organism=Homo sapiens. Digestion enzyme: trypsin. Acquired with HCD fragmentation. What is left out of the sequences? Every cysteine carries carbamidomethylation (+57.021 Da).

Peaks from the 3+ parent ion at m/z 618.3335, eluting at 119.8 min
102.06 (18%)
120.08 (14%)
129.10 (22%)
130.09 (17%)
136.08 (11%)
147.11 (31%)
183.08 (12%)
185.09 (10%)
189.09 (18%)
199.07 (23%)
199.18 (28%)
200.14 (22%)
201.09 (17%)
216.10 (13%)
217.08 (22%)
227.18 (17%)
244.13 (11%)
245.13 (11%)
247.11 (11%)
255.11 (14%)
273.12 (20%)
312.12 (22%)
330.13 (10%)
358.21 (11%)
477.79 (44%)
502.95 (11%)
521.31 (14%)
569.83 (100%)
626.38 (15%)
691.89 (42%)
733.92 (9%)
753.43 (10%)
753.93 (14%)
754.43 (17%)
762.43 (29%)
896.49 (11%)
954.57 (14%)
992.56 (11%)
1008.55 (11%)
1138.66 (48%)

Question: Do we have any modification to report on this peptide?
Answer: Yes (acetylation on the N-terminus).

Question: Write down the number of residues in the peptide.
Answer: Its length is 17 residues.

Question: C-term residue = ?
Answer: Residue: lysine (K).

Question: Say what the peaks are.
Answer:
y1 +K 147.11
y8 954.57
y8++ 477.79
y9++ +S 521.31
y10 +P 1138.66
y10++ 569.83
y11++ +I 626.38
y13++ +TN 733.92
y14++ +G 762.43
b2 +(ac)-AS 201.09
b3 +E 330.13
y1-H2O 129.10
y1-NH3 130.09
y2-H2O 244.13
y14-H2O++ 753.43
y14-NH3++ 753.93
b2-H2O 183.08
b3-H2O 312.12
int. PS 185.09
int. SE-CO 189.09
int. SE-H2O 199.07
int. TN 216.10
int. SE 217.08
int. GTN-H2O 255.11
int. GTN 273.12
imm E 102.06
y14-NH3++ iso1 754.43

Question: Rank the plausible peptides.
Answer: (ac)-ASEGTNIPSPVVRQIDK
Estimated confidence: 99%

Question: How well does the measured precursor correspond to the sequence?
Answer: We calculate m/z 618.3303, so the error is +5.2 ppm.

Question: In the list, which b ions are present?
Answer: b2 and b3.

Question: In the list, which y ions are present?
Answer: y1, y8, y9, y10, y11, y13 and y14.